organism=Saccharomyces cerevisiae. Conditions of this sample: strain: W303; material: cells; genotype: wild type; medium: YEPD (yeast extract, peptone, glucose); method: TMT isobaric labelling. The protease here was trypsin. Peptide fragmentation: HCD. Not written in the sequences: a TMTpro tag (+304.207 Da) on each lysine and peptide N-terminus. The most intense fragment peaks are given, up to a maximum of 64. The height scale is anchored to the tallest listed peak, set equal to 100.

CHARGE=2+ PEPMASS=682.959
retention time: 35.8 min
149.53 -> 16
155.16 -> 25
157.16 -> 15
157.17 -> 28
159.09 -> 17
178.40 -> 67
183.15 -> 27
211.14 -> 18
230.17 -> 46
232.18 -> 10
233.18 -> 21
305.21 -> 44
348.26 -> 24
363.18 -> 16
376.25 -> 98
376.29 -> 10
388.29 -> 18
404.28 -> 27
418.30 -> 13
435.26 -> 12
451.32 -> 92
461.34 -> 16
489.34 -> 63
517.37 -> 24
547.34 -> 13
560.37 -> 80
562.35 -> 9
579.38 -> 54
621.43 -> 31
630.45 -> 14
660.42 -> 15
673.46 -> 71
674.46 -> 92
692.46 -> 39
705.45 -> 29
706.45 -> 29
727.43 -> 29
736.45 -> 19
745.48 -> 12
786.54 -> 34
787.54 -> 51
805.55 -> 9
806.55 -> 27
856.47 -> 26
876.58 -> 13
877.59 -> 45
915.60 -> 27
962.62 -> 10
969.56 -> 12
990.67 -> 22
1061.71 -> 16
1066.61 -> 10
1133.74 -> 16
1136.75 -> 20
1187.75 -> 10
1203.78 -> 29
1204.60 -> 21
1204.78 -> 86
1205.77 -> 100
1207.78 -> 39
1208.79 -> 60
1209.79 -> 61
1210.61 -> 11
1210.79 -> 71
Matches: {"AIALIQK": "99%"}
Modified residues: only the fixed ones; Formula: C51[13C]14H115N11[15N]4O15; Matched intensity: 31%; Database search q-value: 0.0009
Peaks accounted for: 451.32 y1 | 579.38 y2 | 692.46 y3 | 805.55 y4 | 876.58 y5 | 376.25 b1 | 489.34 b2 | 560.37 b3 | 673.46 b4 | 786.54 b5 | 562.35 y2-NH3 | 348.26 a1 | 461.34 a2 | 305.21 whole tag